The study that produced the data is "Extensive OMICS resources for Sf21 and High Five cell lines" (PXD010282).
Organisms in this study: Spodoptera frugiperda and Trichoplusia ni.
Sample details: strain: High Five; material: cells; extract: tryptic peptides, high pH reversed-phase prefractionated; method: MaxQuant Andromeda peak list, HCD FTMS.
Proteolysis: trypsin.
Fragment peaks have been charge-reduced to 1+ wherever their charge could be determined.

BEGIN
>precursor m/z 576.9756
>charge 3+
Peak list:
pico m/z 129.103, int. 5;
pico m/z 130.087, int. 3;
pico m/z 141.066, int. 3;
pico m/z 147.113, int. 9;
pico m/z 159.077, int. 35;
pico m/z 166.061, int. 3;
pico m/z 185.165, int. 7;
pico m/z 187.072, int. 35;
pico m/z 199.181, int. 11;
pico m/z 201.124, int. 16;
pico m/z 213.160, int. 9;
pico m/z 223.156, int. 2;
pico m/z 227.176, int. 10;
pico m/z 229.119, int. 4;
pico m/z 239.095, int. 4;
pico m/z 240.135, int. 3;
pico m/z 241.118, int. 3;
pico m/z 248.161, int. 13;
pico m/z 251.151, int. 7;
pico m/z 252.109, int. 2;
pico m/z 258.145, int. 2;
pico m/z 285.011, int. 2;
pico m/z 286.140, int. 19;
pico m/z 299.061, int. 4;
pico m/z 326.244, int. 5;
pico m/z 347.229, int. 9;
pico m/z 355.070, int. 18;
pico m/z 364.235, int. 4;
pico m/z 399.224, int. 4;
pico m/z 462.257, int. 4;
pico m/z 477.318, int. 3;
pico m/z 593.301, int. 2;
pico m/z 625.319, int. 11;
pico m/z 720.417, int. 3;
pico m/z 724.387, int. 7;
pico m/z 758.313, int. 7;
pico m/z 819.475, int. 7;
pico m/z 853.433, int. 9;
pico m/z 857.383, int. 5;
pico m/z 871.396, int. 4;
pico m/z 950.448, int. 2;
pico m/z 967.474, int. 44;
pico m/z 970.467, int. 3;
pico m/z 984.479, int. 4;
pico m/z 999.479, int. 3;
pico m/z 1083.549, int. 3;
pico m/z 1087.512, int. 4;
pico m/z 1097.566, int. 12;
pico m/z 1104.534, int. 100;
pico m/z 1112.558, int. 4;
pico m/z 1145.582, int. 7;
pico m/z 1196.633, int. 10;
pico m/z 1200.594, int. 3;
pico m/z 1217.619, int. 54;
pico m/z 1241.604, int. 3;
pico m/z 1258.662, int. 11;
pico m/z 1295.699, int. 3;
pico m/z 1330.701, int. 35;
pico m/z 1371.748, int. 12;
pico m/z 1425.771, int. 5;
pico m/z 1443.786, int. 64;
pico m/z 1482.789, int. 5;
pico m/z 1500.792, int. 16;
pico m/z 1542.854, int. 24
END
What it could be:
1. DAVLIIHNEVYDVTK [0.99]
Modified residues: none; Intensity explained: 78%; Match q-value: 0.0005; Residues the ladder does not order: D1-A2
Peak assignments:
- 129.103: y1-H2O
- 130.087: y1-NH3
- 147.113: y1
- 159.077: a2
- 185.165: int(VL-CO)
- 187.072: b2
- 199.181: int(LI-CO)
- 201.124: int(VT)
- 213.160: int(VL)
- 223.156: int(IH-CO)
- 227.176: int(LI)
- 229.119: int(EV)
- 248.161: y2
- 251.151: int(IH)
- 252.109: int(HN)
- 258.145: a3
- 286.140: b3
- 326.244: int(VLI)
- 347.229: y3
- 364.235: int(IIH)
- 399.224: b4
- 462.257: y4
- 477.318: int(LIIH)
- 625.319: y5
- 724.387: y6
- 853.433: y7
- 950.448: y8-NH3
- 967.474: y8
- 1087.512: y9-NH3
- 1104.534: y9
- 1200.594: y10-NH3
- 1217.619: y10
- 1330.701: y11
- 1425.771: y12-H2O
- 1443.786: y12
- 1542.854: y13